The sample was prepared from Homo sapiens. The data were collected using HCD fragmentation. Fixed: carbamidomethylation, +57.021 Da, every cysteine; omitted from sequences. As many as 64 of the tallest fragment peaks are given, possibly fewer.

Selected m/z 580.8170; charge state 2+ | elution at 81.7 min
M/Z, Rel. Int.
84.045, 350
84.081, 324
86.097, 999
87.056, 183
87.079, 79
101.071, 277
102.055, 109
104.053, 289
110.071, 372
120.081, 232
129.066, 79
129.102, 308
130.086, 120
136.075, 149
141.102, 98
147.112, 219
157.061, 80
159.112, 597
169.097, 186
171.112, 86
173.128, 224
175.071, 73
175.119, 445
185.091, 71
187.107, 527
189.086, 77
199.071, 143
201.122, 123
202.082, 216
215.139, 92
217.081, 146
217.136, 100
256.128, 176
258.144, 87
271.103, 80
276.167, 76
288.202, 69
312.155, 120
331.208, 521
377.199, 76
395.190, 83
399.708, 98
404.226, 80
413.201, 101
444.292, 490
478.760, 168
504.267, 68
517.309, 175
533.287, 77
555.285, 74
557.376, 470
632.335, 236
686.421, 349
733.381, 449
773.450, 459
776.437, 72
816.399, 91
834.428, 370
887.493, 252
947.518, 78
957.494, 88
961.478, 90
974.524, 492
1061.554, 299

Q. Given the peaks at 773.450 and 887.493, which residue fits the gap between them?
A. They sit 114.043 apart, and that matches asparagine (N) (residue mass 114.043).

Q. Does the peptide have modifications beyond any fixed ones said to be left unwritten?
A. Nope.

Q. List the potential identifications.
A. VSSNSEILGVR
Posterior probability: 0.99

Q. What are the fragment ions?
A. immonium E-H2O (84.05); immonium L/I (86.10); immonium N (87.06); immonium E (102.06); int SS-H2O (157.06); a2 (159.11); b2-H2O (169.10); int LG (171.11); int SS (175.07); y1 (175.12); b2 (187.11); int SE-CO (189.09); int SE-H2O (199.07); int SN (202.08); int SE (217.08); b3-H2O (256.13); y3 (331.21); y4 (444.29); y9-H2O 2+ (478.76); y5 (557.38); y6 (686.42); y7 (773.45); y8 (887.49); y9-NH3 (957.49); y9 (974.52); y10 (1061.55)

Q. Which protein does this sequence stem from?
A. SR-related and CTD-associated factor 8 (SCAF8, Q9UPN6), residues 820 to 830.

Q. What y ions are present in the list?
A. y1, y3, y4, y5, y6, y7, y8, y9 and y10.